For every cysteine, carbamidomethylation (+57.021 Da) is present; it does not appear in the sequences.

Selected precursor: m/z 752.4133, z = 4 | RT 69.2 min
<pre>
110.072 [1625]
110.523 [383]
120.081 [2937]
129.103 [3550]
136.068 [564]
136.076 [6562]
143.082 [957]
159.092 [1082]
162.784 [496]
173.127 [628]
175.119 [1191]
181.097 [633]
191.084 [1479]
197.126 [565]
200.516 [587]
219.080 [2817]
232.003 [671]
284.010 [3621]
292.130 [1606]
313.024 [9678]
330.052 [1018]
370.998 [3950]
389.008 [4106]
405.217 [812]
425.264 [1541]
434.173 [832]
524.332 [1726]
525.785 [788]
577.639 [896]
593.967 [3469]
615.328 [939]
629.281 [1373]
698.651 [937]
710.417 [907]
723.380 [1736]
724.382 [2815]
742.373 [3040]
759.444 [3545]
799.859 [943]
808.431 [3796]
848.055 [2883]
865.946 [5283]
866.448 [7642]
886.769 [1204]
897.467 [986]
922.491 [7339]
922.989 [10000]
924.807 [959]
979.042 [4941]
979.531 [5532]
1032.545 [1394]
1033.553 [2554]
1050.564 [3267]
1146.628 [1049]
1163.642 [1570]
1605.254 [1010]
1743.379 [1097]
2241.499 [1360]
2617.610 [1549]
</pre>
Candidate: SMVKSLLYQILDGIHYLHANWVLHR
Match probability: 0.99
Next best: none
PTMs: none | Chemical formula: C140H216N38O34S | Mass error: +5.9 ppm | Share of listed intensity explained: 53% | Cleavages seen: 12 of 24 | Protein match: Cyclin-dependent kinase 19 (CDK19, Q9BWU1) | Position in protein: 126-150 | Order not shown by the fragments: S1-M2, V3-L7, Y8-Q9, G13-I14, H15-L17, H18-N20, L23-H24
Explained peaks: 110.072 imm H, 136.076 imm Y, 159.092 imm W, 175.119 y1, 191.084 a2, 219.080 b2, 292.130 int(YQ), 425.264 y3, 524.332 y4, 525.785 b9^2+, 577.639 y14^3+, 615.328 y15^3+, 710.417 y5, 723.380 y11^2+, 759.444 b7, 808.431 y13^2+, 865.946 y14^2+, 866.448 y14^2+ isotope, 922.989 b16-NH3^2+, 979.042 y16^2+, 979.531 b17-NH3^2+, 1032.545 y8, 1033.553 b9-NH3, 1050.564 b9, 1146.628 b10-NH3, 1163.642 b10

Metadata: The sample originates from Homo sapiens. The peptides result from digestion with trypsin. Fragmentation: HCD.